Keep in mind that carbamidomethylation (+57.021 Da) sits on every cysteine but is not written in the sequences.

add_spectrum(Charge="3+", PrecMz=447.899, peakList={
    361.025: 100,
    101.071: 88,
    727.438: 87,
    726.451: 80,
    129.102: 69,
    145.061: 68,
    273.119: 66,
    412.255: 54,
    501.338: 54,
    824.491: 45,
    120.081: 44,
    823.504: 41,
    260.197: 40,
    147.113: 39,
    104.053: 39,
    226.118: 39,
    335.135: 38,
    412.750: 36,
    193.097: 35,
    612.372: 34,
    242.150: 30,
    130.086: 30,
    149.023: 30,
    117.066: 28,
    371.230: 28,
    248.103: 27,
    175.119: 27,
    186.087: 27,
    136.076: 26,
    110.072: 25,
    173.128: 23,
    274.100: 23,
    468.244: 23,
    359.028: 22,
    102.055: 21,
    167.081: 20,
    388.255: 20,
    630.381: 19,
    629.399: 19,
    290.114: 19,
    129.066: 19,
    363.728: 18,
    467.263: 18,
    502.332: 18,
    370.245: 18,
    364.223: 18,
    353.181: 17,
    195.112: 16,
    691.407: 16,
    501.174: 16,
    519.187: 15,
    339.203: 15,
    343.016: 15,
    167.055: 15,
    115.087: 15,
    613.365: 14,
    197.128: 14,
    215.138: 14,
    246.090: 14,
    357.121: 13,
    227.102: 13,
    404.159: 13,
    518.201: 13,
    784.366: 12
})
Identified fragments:
* 147.11 = y1
* 260.20 = y2
* 388.26 = y3
* 501.34 = y4
* 629.40 = y5
* 726.45 = y6
* 363.73 = y6^2+
* 823.50 = y7
* 412.26 = y7^2+
* 145.06 = b2
* 273.12 = b3
* 404.16 = b4
* 519.19 = b5
* 129.10 = y1-H2O
* 130.09 = y1-NH3
* 370.25 = y3-H2O
* 371.23 = y3-NH3
* 612.37 = y5-NH3
* 501.17 = b5-H2O
* 117.07 = a2
* 339.20 = int PQI
* 467.26 = int PQIQ
* 101.07 = Q immonium
* 104.05 = M immonium
* 412.75 = y7^2+ iso1
* 613.37 = y5-NH3 iso1
Peptide call: SGQMN[Deamidated]PPQIQLK (confidence 0.75); SGQMNPPQ[Deamidated]IQLK (confidence 0.20)
Measured neutral mass: 1340.675 Da

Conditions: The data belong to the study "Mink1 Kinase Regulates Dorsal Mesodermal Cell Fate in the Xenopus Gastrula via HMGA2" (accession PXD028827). Organism: Xenopus tropicalis. Recorded for this sample: material: whole embryo lysate, soluble fraction; genotype: mink1 crispant; treatment: Cas9 with mink1 sgRNA injection; time: stage 10. Tandem mass spectra were obtained on LTQ Orbitrap Elite.